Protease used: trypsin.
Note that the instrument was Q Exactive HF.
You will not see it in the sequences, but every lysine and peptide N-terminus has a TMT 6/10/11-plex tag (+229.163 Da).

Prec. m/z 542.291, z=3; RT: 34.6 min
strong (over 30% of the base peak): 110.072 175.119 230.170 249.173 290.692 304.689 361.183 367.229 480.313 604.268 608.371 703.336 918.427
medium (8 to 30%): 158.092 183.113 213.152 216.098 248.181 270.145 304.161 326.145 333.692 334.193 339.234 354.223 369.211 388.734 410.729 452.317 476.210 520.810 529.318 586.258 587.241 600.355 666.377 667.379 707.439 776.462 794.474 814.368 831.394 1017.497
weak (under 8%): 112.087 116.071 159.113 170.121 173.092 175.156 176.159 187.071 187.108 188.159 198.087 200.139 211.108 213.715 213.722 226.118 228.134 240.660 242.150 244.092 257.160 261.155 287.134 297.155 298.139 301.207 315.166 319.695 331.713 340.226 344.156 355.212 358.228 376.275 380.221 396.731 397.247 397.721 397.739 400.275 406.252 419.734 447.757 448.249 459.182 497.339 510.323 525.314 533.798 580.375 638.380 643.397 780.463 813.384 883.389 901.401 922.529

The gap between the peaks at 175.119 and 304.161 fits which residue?
Peak-to-peak difference 129.042; matches glutamate (E), residue mass 129.043.

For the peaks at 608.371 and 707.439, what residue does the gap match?
The residue mass of valine (V) is 99.068, which matches the gap of 99.068.

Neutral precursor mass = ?
1623.851 Da, from (m/z − 1.00728) × 3.

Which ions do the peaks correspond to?
110.072 immonium H, 112.087 immonium R-17, 158.092 y1-17, 159.113 int VS-28, 175.119 y1, 187.071 int GE, 187.108 int VS, 198.087 int SQ-18, 200.139 int QV-28, 216.098 int SQ, 228.134 int QV, 230.170 cleaved tag, 240.660 b2(2+), 242.150 int LQ, 244.092 int QD, 287.134 y2-17, 297.155 int QVS-18, 304.161 y2, 304.689 b3(2+), 315.166 int QVS, 339.234 a1, 344.156 y3-17, 354.223 b4(2+), 361.183 y3, 367.229 b1, 388.734 b5-18(2+), 397.739 b5(2+), 452.317 a2, 459.182 y4-17, 476.210 y4, 480.313 b2, 580.375 a3, 586.258 y5-18, 587.241 y5-17, 604.268 y5, 608.371 b3, 703.336 y6, 707.439 b4, 776.462 b5-18, 794.474 b5, 813.384 y7-18, 814.368 y7-17, 831.394 y7, 901.401 y8-17, 918.427 y8, 922.529 b6, 1017.497 y9

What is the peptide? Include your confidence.
HLQVSQVQDGER, 0.99

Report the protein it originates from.
Xin actin binding repeat containing 1 (XIRP1, A0A9L0S527), residues 649 to 660.

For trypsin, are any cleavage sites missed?
Zero.

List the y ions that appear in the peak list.
y1, y2, y3, y4, y5, y6, y7, y8 and y9.

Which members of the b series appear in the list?
b1, b2, b3, b4, b5 and b6.